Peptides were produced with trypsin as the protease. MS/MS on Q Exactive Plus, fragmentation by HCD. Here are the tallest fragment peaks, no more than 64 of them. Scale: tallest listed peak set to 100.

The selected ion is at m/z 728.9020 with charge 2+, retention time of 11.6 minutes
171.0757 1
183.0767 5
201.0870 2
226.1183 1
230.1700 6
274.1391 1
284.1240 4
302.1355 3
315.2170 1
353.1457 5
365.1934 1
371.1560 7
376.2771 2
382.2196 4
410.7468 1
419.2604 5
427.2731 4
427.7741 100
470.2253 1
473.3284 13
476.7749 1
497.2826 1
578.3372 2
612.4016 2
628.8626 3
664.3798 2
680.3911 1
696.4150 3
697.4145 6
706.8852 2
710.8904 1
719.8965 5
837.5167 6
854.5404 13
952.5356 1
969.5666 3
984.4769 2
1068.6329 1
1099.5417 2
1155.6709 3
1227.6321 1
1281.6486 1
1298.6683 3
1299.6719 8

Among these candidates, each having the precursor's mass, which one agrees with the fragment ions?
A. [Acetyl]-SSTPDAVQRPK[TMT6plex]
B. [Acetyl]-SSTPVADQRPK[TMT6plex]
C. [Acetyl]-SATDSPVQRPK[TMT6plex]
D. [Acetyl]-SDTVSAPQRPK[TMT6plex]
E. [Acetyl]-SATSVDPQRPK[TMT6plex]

Answer: E ([Acetyl]-SATSVDPQRPK[TMT6plex]). Match counts for b and y ions: 4 for A, 4 for B, 9 for C, 6 for D and 13 for E.

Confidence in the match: 0.99
Fragment matches: 183.0767 -> b2-18, 201.0870 -> b2, 226.1183 -> int(PQ), 230.1700 -> intact tag, 274.1391 -> a3, 284.1240 -> b3-18, 302.1355 -> b3, 371.1560 -> b4-18, 376.2771 -> y1, 382.2196 -> int(PQR), 419.2604 -> y5-17^2, 427.7741 -> y5^2, 470.2253 -> b5-18, 473.3284 -> y2, 476.7749 -> y6-17^2, 578.3372 -> y8^2, 612.4016 -> y3-17, 628.8626 -> y9^2, 664.3798 -> y10^2, 719.8965 -> parent-18^2, 837.5167 -> y5-17, 854.5404 -> y5, 952.5356 -> y6-17, 969.5666 -> y6, 984.4769 -> b9, 1068.6329 -> y7, 1155.6709 -> y8